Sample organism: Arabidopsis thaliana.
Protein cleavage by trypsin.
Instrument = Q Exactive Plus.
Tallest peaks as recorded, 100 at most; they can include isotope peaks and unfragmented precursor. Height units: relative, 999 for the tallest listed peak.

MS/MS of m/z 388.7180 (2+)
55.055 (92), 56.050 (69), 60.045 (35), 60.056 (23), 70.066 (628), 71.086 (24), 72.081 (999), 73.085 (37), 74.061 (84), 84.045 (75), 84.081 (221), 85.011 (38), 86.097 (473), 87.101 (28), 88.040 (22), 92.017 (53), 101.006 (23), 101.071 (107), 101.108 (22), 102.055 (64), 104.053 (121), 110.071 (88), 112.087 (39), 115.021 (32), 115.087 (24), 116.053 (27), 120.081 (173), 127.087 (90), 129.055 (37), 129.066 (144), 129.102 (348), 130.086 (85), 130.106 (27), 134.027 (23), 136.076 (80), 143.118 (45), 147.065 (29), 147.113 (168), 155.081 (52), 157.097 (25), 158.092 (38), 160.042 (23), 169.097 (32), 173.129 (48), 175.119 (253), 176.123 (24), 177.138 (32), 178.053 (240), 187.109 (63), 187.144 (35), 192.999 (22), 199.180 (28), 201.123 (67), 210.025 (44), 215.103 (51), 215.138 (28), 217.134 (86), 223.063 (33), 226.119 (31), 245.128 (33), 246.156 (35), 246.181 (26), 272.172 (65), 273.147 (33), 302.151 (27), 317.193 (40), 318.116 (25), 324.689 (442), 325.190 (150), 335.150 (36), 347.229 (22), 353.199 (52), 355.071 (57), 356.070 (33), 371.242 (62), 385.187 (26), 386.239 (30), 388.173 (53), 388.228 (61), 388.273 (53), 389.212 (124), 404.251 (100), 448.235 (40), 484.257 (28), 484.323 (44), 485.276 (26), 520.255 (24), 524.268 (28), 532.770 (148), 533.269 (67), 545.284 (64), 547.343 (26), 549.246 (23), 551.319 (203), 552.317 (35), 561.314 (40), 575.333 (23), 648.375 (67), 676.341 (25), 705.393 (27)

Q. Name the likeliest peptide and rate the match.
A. AGPFGTVK, probability 99%

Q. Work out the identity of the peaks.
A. 70.066 imm P, 72.081 imm V, 73.085 imm V+i, 74.061 imm T, 84.081 imm K-NH3, 101.071 a2, 101.108 imm K, 120.081 imm F, 127.087 GP-CO internal, 129.066 b2, 129.102 y1-H2O, 130.086 y1-NH3, 130.106 y1-H2O+i, 147.113 y1, 155.081 GP internal, 173.129 TV-CO internal, 201.123 TV internal, 217.134 PF-CO internal, 226.119 b3, 245.128 PF internal, 246.181 y2, 302.151 GPF internal, 324.689 y6²⁺, 325.190 y6²⁺+i, 347.229 y3, 353.199 y7²⁺, 386.239 y4-H2O, 404.251 y4, 551.319 y5, 648.375 y6, 705.393 y7